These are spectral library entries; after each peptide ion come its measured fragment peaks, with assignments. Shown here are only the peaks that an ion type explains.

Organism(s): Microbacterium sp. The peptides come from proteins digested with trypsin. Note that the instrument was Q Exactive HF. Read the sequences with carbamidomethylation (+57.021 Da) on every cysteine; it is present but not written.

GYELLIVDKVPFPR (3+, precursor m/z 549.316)
(136.076 0.72) "imm Y"; (175.118 0.10) "y1"; (193.097 1.00) "a2"; (199.180 0.14) "internal LL-CO"
(215.139 0.13) "internal EL-CO"; (221.092 0.25) "b2"; (227.176 0.16) "internal LL"; (243.134 0.18) "internal EL"
(244.129 0.14) "internal DK"; (255.145 0.09) "y2-NH3"; (272.172 0.06) "y2"; (350.133 0.09) "b3"
(356.217 0.11) "internal ELL"; (516.293 0.58) "y4"; (615.363 0.11) "y5"; (743.461 0.14) "y6"
(858.483 0.19) "y7"; (957.554 0.20) "y8"; (1070.629 0.06) "y9"
Confidence: 0.99

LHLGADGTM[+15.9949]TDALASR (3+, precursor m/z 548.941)
(175.119 0.87) "y1"; (223.156 0.17) "a2"; (251.150 1.00) "b2"; (262.150 0.18) "y2"
(333.189 0.53) "y3"; (364.235 0.35) "b3"; (446.272 0.44) "y4"; (517.307 0.90) "y5"
(632.327 0.60) "y6"; (733.387 0.56) "y7"; (747.377 0.18) "b8-H2O"
Confidence: 0.99

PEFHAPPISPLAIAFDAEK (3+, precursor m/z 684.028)
(147.113 0.38) "y1"; (157.098 0.20) "internal SP-CO"; (157.134 0.22) "internal LA-CO"; (183.149 1.00) "internal PI-CO"
(185.092 0.12) "internal SP"; (185.129 0.09) "internal LA"; (211.145 0.66) "internal PI"; (227.105 0.09) "b2"
(258.145 0.11) "y2-H2O"; (276.155 0.23) "y2"; (280.166 0.11) "internal PIS-H2O"; (282.181 0.43) "internal PLA"
(298.177 0.27) "internal PIS"; (334.140 0.26) "internal AFD"; (347.193 0.30) "y3"; (369.215 0.12) "internal SPLA"
(395.229 0.26) "internal PPIS"; (462.221 0.27) "y4"; (511.230 0.11) "b4"; (554.274 0.21) "a5"
(582.268 0.95) "b5"; (609.285 0.42) "y5"; (679.324 0.29) "b6"; (680.327 0.79) "y6"
(793.411 0.60) "y7"; (864.445 0.90) "y8"; (889.454 0.12) "b8"; (958.482 0.20) "b9-H2O"
(976.496 0.32) "b9"; (977.528 0.43) "y9"; (1074.585 0.38) "y10"; (1161.631 0.12) "y11"
Confidence: 0.99